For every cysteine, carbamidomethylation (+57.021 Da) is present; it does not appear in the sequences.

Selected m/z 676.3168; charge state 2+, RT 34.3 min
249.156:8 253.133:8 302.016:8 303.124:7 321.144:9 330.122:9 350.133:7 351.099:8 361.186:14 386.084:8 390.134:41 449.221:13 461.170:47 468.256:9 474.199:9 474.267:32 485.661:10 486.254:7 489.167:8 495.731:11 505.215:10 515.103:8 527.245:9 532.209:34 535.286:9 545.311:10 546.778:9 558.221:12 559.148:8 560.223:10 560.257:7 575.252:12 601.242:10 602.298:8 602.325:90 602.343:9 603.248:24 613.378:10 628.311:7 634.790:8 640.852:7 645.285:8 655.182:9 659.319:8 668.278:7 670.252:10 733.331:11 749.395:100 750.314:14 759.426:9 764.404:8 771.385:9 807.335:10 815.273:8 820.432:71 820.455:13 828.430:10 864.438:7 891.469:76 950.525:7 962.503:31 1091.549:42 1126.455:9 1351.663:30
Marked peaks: 361.186: y(3)+, 390.134: b(3)+, 461.170: b(4)+, 474.267: y(4)+, 532.209: b(5)+, 575.252: a(6)+, 602.325: y(6)+, 603.248: b(6)+, 749.395: y(7)+, 750.314: b(7)+, 807.335: b(8)+, 820.432: y(8)+, 891.469: y(9)+, 962.503: y(10)+, 1091.549: y(11)+
Interpretation: MEEAAAFGALGER, probability 99%
Modifications: none | Monoisotopic mass: 1350.6238 Da | Precursor error: -3.5 ppm | Matched intensity: 58% | Cleavages seen: 9 of 12 | Protein: MarR-family transcriptional regulator (CCNA_02474, A0A0H3C962) | Protein positions: 4-16 | Species: Caulobacter vibrioides | Neutral mass: 1350.619 Da | Cleavage: one end was not made by the enzyme | Residues the ladder does not order: M1-E2, G11-R13

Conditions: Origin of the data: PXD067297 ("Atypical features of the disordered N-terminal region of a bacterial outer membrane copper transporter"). Organism: Caulobacter vibrioides NA1000. Recorded for this sample: strain: NA1000; medium: PYE. Peptides were produced with trypsin as the protease. Which instrument? timsTOF Pro.